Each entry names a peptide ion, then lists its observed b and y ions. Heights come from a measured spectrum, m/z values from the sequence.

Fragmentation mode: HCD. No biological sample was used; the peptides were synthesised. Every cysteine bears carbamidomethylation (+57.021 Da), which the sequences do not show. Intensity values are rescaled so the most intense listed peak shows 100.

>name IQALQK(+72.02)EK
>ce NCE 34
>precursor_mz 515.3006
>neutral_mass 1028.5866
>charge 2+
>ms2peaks
147.113 (rel. int. 19) "y1"
242.150 (rel. int. 36) "b2"
276.155 (rel. int. 5) "y2"
302.669 (rel. int. 1) "y4++"
313.187 (rel. int. 22) "b3"
359.211 (rel. int. 3) "y5++"
476.271 (rel. int. 29) "y3"
604.330 (rel. int. 19) "y4"
717.414 (rel. int. 24) "y5"
788.451 (rel. int. 100) "y6"
916.510 (rel. int. 21) "y7"

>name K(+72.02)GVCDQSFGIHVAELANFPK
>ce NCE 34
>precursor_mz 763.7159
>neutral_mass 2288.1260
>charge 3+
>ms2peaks
147.113 (rel. int. 100) "y1"
244.166 (rel. int. 89) "y2"
258.145 (rel. int. 71) "b2"
357.213 (rel. int. 58) "b3"
391.234 (rel. int. 22) "y3"
889.478 (rel. int. 24) "y8"
988.546 (rel. int. 36) "y9"
1125.605 (rel. int. 20) "y10"

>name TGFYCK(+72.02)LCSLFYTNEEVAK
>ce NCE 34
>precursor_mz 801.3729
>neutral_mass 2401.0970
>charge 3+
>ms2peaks
147.113 (rel. int. 25) "y1"
159.076 (rel. int. 6) "b2"
218.150 (rel. int. 25) "y2"
306.145 (rel. int. 21) "b3"
317.218 (rel. int. 29) "y3"
446.261 (rel. int. 25) "y4"
469.208 (rel. int. 7) "b4"
689.346 (rel. int. 42) "y6"
790.394 (rel. int. 100) "y7"
953.457 (rel. int. 89) "y8"
1100.526 (rel. int. 68) "y9"
1300.642 (rel. int. 10) "y11"

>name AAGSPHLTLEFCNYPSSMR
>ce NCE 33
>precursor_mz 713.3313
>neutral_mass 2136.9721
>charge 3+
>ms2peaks
143.081 (rel. int. 6) "b2"
175.119 (rel. int. 19) "y1"
200.103 (rel. int. 3) "b3"
261.127 (rel. int. 1) "b6++"
287.135 (rel. int. 7) "b4"
289.142 (rel. int. 10) "y5++"
306.159 (rel. int. 2) "y2"
368.193 (rel. int. 2) "b8++"
370.673 (rel. int. 1) "y6++"
393.191 (rel. int. 3) "y3"
480.223 (rel. int. 12) "y4"
489.256 (rel. int. 2) "b10++"
521.247 (rel. int. 4) "b6"
577.276 (rel. int. 100) "y5"
634.331 (rel. int. 7) "b7"
735.378 (rel. int. 8) "b8"
740.340 (rel. int. 20) "y6"
809.374 (rel. int. 4) "y13++"
848.462 (rel. int. 10) "b9"
854.383 (rel. int. 25) "y7"
977.505 (rel. int. 35) "b10"
1014.413 (rel. int. 13) "y8"
1124.573 (rel. int. 13) "b11"
1161.482 (rel. int. 6) "y9"
1284.604 (rel. int. 3) "b12"
1290.524 (rel. int. 1) "y10"
1398.647 (rel. int. 4) "b13"
1504.656 (rel. int. 2) "y12"

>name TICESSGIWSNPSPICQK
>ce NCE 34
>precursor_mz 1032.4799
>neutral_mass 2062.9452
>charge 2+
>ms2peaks
147.113 (rel. int. 16) "y1"
215.139 (rel. int. 12) "b2"
275.171 (rel. int. 16) "y2"
375.170 (rel. int. 19) "b3"
435.202 (rel. int. 56) "y3"
504.212 (rel. int. 14) "b4"
645.339 (rel. int. 88) "y5"
829.424 (rel. int. 100) "y7"
1030.499 (rel. int. 28) "y9"
1216.578 (rel. int. 27) "y10"

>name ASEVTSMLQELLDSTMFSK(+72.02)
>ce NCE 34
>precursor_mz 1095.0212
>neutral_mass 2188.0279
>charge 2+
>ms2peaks
159.076 (rel. int. 30) "b2"
219.134 (rel. int. 23) "y1"
288.119 (rel. int. 51) "b3"
387.187 (rel. int. 100) "b4"
488.235 (rel. int. 58) "b5"
584.275 (rel. int. 24) "y4"
706.308 (rel. int. 61) "b7"

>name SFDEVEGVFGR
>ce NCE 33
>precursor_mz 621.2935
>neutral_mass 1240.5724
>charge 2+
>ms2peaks
175.119 (rel. int. 57) "y1"
232.140 (rel. int. 90) "y2"
235.108 (rel. int. 59) "b2"
350.135 (rel. int. 66) "b3"
379.209 (rel. int. 29) "y3"
478.277 (rel. int. 7) "y4"
479.177 (rel. int. 15) "b4"
535.299 (rel. int. 100) "y5"
664.341 (rel. int. 93) "y6"
763.410 (rel. int. 58) "y7"
892.452 (rel. int. 28) "y8"
1007.479 (rel. int. 52) "y9"